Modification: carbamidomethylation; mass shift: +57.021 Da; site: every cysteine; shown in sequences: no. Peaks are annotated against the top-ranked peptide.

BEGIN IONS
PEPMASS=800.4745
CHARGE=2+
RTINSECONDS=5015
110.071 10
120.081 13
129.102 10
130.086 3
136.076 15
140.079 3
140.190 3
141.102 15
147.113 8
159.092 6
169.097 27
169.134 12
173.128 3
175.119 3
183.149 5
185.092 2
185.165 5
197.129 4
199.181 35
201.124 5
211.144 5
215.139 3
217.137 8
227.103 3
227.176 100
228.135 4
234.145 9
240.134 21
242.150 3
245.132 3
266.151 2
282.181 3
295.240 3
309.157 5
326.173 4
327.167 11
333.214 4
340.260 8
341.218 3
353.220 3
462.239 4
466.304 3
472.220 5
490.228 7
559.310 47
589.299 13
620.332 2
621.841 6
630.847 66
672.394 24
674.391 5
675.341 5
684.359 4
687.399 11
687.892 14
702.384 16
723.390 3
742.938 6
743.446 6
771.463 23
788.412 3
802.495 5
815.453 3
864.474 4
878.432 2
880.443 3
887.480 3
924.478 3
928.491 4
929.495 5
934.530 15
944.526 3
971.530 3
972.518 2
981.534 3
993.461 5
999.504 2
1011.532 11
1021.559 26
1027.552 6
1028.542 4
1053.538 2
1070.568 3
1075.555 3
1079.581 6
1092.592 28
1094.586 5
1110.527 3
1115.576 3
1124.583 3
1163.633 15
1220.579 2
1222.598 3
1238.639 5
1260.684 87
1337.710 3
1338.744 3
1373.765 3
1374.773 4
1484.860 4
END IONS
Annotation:
m/z 147.113: y1 +K
m/z 234.145: y2 +S
m/z 333.214: y3 +V
m/z 559.310: y5 +PE
m/z 672.394: y6 +L
m/z 771.463: y7 +V
m/z 934.530: y8 +Y
m/z 1021.559: y9 +S
m/z 1092.592: y10 +A
m/z 1163.633: y11 +A
m/z 1260.684: y12 +P
m/z 630.847: y12++
m/z 1373.765: y13 +I
m/z 227.176: b2 +LL
m/z 340.260: b3 +I
m/z 129.102: y1-H2O
m/z 130.086: y1-NH3
m/z 621.841: y12-H2O++
m/z 199.181: a2
m/z 141.102: internal PA-CO
m/z 169.097: internal PA
m/z 183.149: internal IP-CO
m/z 211.144: internal IP
m/z 227.103: internal PE
m/z 240.134: internal PAA
m/z 282.181: internal IPA
m/z 326.173: internal PEV
m/z 327.167: internal PAAS
m/z 353.220: internal IPAA
m/z 490.228: internal PAASY
m/z 589.299: internal PAASYV
m/z 136.076: imm. Y
m/z 1374.773: y13 13C
Best match: LLIPAASYVLPEVSK (99%)
Modifications: none | Formula: C76H126N16O21 | Theoretical neutral mass: 1598.9283 Da | Intensity explained: 68% | Protein match: Translation initiation factor eIF2B subunit delta (Eif2b4, Q61749) | Precursor neutral mass: 1598.934 Da | Cleavage: one end was not made by the enzyme | Order not fixed by the main ion series: P11-E12

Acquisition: The sample was obtained from Mus musculus. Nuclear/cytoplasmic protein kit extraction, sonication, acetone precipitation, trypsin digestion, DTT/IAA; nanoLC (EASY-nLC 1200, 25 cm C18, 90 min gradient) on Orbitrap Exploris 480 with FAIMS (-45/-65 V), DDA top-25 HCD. Sample conditions: material: primary myoblasts; genotype: floxed control (Tnf flox); time: 2 days differentiation; extract: cytoplasmic protein fraction. The proteins were cleaved with trypsin. Instrument and fragmentation method: Orbitrap Exploris 480, HCD.